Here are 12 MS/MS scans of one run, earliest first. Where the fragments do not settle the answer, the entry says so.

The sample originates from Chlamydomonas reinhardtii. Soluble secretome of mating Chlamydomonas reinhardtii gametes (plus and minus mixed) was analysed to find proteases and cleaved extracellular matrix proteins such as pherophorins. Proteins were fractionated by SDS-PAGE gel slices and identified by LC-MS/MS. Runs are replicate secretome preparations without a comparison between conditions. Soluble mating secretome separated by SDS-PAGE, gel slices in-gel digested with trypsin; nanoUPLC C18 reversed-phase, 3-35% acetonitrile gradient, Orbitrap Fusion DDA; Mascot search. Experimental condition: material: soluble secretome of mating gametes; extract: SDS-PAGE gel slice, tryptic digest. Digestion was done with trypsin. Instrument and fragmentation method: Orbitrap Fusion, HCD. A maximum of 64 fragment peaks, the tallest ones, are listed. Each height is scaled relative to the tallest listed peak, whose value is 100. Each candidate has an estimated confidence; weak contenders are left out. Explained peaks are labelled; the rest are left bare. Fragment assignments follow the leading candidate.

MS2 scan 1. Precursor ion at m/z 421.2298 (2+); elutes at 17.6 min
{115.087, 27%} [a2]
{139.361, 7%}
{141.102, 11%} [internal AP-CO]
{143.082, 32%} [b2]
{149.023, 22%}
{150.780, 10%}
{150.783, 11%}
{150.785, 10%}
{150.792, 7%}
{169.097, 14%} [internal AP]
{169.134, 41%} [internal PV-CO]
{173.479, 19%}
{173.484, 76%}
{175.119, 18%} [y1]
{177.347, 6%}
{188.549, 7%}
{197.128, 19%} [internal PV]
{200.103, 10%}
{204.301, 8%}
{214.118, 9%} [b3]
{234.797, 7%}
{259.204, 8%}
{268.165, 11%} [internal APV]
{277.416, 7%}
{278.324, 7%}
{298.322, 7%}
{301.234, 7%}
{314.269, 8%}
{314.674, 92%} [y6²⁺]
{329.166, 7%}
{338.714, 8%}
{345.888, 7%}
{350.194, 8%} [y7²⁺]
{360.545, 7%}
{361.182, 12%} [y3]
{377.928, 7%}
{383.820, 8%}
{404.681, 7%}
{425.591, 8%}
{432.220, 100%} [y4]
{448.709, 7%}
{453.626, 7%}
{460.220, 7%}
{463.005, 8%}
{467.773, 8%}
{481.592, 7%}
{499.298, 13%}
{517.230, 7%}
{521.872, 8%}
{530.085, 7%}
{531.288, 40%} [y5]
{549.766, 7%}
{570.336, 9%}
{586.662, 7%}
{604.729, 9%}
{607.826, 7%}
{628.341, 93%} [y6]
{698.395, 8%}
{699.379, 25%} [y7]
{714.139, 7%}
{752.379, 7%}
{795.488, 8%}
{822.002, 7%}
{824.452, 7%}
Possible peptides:
  AAAPVAGER | secure
PTMs: none
Intensity explained: 54%

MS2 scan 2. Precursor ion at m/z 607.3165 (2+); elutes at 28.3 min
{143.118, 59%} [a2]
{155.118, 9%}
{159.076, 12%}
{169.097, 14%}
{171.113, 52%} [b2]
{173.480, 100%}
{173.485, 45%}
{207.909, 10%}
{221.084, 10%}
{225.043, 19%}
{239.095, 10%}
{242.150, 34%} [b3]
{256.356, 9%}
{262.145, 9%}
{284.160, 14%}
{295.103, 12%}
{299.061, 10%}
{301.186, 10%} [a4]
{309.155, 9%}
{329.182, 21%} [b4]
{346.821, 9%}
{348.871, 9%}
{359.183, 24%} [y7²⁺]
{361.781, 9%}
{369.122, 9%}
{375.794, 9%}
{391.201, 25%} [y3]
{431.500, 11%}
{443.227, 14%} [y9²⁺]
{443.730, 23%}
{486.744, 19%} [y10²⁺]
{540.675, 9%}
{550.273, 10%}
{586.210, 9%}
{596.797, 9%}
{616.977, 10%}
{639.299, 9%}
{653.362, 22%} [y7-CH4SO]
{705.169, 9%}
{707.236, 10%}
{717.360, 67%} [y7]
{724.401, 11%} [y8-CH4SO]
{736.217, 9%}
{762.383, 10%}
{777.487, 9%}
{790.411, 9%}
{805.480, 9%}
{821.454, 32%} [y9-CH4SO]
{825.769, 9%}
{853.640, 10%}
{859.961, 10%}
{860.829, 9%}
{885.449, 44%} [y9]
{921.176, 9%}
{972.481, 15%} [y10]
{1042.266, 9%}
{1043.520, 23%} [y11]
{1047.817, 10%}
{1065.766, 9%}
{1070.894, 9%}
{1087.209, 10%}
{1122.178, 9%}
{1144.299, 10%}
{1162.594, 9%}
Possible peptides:
  AVASPAPASAPM(ox)K | favoured

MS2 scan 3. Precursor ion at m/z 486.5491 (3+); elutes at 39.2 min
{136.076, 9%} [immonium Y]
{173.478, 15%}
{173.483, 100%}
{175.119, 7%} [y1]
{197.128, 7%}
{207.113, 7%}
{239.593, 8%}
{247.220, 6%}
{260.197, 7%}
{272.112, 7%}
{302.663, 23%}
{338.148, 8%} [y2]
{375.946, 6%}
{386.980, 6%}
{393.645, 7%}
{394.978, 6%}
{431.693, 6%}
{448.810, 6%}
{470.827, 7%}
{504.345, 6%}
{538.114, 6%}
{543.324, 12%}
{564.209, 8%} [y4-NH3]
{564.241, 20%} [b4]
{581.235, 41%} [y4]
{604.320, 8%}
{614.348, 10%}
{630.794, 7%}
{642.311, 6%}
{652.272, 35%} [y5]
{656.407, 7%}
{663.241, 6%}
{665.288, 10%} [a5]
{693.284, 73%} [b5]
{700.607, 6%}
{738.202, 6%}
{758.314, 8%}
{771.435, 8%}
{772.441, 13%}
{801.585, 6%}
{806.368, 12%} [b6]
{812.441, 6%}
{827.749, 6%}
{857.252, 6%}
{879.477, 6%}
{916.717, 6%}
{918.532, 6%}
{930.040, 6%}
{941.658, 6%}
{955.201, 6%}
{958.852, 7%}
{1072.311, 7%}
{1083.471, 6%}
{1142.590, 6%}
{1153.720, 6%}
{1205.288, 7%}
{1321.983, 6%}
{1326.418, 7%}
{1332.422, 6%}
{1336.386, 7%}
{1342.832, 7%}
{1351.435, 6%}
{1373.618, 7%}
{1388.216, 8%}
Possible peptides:
  ERYDEIANEM(diox)R | probable
PTMs: dioxidation on M10
Intensity explained: 31%

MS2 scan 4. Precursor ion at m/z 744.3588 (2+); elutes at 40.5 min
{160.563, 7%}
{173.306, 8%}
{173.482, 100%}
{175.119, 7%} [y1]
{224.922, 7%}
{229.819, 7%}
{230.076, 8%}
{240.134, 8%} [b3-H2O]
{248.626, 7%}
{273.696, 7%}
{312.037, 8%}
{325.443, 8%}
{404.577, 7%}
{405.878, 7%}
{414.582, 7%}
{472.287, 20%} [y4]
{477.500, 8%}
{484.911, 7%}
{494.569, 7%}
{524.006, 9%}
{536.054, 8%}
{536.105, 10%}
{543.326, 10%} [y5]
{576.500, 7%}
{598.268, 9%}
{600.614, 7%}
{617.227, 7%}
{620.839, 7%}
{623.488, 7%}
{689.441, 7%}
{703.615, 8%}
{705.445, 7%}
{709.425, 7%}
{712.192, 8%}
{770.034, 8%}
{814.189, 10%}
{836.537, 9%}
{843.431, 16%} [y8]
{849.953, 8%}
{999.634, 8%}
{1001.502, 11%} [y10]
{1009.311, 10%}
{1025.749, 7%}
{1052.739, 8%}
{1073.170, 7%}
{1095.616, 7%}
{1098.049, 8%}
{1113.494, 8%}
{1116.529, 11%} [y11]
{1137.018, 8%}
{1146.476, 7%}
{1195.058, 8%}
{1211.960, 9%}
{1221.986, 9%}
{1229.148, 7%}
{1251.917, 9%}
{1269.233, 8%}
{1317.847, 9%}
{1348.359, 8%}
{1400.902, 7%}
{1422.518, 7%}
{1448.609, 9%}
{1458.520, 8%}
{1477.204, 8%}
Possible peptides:
  GTVNDGTGNEAPSLR | probable
PTMs: none
Intensity explained: 13%

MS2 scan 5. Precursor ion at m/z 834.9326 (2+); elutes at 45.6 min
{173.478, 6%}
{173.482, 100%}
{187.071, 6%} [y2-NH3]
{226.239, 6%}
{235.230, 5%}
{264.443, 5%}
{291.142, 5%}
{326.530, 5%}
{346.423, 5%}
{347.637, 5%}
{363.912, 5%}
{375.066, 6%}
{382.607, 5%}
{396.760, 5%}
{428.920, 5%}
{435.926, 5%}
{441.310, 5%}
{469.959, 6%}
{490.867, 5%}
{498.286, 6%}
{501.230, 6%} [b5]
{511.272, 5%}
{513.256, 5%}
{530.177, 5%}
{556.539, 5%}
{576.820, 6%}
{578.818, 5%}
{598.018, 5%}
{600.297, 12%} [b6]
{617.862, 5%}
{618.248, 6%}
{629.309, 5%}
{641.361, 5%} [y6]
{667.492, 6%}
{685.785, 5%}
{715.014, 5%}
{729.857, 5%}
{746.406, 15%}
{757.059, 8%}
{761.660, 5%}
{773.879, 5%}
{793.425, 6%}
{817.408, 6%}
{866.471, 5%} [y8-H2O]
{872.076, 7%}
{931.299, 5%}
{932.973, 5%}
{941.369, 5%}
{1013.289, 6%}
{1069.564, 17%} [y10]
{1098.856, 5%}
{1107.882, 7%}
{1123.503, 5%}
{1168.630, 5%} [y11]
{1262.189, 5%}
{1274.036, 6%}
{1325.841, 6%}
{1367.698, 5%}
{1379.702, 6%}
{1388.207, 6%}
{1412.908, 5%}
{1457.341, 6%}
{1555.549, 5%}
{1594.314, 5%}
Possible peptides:
  AATEQVGQDKPVQIAN | uncertain

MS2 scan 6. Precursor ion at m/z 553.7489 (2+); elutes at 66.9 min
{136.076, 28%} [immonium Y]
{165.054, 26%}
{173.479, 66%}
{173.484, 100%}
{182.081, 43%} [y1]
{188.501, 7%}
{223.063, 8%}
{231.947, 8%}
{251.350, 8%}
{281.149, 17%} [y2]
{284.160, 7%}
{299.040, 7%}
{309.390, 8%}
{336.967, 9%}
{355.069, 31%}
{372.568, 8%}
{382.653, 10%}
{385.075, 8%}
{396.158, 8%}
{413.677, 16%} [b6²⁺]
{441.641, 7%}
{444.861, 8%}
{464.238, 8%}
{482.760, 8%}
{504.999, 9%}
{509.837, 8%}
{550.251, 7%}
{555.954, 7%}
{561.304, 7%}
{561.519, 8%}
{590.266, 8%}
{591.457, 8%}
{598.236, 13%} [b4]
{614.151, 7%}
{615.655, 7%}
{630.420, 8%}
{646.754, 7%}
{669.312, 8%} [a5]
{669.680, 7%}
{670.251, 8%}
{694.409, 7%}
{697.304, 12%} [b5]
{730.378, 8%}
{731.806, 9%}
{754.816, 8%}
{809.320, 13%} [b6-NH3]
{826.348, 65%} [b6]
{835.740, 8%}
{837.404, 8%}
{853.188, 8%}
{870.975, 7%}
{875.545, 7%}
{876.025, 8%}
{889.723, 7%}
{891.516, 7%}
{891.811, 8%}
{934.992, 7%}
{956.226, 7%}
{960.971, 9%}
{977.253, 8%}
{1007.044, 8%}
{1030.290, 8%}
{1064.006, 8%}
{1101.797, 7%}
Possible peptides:
  NQW(diox)HVEVY | probable
PTMs: dioxidation on W3
Intensity explained: 26%

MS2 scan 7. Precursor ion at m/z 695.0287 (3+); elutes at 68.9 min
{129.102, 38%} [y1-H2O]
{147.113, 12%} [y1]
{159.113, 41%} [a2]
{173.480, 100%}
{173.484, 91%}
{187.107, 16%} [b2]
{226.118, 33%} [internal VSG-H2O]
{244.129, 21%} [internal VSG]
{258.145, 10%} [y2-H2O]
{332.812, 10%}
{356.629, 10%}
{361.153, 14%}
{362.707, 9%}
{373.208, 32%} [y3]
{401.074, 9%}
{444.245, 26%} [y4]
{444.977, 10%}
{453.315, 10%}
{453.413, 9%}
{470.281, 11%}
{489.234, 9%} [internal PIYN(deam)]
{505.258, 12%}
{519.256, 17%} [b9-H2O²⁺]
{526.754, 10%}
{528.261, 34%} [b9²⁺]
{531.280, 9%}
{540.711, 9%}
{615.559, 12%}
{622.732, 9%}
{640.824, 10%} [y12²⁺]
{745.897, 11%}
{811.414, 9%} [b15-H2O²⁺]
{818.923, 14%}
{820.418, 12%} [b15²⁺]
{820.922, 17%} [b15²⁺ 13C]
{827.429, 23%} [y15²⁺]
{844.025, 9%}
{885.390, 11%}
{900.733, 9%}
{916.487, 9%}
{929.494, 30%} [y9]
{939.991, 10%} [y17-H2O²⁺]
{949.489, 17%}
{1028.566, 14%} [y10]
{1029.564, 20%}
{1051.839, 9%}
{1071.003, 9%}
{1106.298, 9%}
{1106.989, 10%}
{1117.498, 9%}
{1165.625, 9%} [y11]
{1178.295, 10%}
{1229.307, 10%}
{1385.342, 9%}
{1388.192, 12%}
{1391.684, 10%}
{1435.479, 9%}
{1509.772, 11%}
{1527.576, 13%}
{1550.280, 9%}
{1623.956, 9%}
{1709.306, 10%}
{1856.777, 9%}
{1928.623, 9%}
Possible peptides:
  SVDKPIYN(deam)HVSGLIDAPEK | secure
PTMs: deamidation on N8
Intensity explained: 40%

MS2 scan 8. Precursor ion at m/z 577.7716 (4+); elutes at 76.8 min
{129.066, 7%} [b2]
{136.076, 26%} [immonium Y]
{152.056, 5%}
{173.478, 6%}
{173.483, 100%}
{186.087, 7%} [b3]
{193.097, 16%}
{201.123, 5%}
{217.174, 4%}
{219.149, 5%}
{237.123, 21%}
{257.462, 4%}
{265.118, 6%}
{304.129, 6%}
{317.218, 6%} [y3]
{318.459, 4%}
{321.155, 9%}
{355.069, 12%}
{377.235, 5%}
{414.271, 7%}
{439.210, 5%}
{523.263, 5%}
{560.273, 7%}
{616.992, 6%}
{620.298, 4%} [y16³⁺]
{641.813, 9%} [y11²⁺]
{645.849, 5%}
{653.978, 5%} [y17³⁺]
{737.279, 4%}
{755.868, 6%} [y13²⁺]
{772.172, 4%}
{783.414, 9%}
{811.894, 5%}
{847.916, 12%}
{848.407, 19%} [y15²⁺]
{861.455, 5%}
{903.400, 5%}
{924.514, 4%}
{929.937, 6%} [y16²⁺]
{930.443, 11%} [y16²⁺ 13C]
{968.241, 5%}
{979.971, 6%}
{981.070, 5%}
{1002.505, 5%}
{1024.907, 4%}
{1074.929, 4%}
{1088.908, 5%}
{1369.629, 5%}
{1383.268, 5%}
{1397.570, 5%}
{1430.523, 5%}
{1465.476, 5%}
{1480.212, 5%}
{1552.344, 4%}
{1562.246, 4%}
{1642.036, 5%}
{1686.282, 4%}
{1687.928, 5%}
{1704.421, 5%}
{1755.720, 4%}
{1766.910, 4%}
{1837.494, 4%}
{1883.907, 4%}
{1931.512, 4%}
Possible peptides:
  GAGYTYGQDISEHFNHVN(deam)GLK | favoured
  GAGYTYGQDISEHFN(deam)HVNGLK | outside chance

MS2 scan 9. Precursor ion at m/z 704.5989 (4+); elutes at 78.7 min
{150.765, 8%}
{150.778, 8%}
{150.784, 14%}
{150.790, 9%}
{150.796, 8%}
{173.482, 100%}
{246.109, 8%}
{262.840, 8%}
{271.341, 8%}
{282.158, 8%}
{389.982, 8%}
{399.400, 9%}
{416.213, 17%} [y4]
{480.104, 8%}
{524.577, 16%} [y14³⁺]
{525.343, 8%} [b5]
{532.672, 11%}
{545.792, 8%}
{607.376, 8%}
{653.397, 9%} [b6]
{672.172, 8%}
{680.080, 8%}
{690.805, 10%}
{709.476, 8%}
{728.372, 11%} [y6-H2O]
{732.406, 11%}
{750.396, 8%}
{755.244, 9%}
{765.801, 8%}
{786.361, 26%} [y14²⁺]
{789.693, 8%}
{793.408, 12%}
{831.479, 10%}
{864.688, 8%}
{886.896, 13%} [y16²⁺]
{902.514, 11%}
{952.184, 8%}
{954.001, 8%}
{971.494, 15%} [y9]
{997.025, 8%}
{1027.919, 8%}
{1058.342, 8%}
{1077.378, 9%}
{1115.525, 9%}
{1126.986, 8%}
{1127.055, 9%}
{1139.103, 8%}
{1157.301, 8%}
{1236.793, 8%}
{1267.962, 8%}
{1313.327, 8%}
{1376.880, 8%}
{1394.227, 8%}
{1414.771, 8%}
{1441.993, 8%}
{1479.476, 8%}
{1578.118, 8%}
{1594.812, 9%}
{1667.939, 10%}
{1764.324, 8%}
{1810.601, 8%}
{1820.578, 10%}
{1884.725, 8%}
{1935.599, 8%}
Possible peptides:
  VLQAIQYVQSNPDEVC(cam)PAGW(ox)KPGDK | uncertain

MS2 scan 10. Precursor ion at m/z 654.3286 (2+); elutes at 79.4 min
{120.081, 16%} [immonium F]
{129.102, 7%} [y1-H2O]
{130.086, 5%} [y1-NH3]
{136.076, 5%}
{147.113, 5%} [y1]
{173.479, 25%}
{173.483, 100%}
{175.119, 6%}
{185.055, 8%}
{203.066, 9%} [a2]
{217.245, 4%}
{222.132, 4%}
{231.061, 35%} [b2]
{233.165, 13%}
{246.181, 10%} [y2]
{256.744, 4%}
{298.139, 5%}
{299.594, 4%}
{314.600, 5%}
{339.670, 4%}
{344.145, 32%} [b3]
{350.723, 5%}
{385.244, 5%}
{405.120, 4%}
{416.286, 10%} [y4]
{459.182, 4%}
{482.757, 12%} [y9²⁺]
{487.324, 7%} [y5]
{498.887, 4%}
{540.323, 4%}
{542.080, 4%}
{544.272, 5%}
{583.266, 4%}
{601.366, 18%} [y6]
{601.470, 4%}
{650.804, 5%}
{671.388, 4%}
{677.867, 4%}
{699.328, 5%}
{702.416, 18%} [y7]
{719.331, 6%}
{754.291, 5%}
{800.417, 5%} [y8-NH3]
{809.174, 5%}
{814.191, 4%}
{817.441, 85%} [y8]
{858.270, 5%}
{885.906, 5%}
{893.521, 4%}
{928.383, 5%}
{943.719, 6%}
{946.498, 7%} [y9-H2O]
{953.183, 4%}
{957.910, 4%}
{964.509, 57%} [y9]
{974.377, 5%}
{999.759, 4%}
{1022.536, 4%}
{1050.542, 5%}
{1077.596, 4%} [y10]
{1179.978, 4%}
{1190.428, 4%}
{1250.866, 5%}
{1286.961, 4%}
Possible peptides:
  DDLFN(deam)TNAGIVK | secure
PTMs: deamidation on N5
Intensity explained: 50%

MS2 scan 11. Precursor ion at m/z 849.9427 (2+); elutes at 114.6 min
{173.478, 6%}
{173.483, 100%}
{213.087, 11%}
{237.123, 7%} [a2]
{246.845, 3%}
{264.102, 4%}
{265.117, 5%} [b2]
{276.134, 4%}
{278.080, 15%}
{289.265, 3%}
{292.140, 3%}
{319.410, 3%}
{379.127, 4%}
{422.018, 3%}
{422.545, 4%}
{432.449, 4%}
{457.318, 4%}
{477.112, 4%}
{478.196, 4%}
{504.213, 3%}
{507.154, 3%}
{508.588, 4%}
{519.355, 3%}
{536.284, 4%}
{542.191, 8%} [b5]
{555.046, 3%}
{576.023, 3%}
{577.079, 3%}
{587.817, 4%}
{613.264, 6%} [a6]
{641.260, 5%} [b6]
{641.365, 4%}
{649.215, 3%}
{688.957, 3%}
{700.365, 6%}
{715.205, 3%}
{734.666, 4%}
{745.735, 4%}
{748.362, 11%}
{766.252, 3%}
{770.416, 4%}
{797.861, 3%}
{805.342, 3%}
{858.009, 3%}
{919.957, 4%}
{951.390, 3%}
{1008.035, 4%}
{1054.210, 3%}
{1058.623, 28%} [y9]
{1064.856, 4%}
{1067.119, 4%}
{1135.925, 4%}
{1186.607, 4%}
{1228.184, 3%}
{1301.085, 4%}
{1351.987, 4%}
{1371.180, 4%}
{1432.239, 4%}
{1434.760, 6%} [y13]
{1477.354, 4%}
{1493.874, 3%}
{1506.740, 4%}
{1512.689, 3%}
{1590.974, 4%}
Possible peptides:
  YTGGM(diox)VPDVFQIIVK | outside chance

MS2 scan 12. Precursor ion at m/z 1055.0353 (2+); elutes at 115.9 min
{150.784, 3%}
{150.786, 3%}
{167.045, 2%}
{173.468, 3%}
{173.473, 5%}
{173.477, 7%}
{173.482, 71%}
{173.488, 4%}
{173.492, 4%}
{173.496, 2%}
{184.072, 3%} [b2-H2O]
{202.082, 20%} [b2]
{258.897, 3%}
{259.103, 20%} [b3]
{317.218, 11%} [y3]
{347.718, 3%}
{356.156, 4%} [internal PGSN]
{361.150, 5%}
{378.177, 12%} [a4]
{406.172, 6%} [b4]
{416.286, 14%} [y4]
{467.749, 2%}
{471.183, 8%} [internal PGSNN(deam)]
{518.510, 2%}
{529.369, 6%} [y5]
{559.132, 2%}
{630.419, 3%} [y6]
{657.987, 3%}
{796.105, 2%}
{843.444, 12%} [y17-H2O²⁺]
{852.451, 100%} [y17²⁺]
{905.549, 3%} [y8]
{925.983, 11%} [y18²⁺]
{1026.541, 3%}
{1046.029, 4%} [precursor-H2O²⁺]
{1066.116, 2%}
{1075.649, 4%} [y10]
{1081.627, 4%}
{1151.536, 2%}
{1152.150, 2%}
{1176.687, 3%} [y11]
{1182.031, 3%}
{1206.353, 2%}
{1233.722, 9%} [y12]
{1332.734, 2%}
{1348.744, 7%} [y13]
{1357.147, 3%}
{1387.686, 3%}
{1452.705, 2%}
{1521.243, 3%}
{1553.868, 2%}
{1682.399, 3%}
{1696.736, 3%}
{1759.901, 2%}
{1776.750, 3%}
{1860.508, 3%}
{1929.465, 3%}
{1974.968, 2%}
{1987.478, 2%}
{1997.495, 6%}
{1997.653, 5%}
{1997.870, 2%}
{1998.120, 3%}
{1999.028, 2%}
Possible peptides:
  NSGFPGSNN(deam)GTGLFQTIVGLK | secure
PTMs: deamidation on N9
Intensity explained: 56%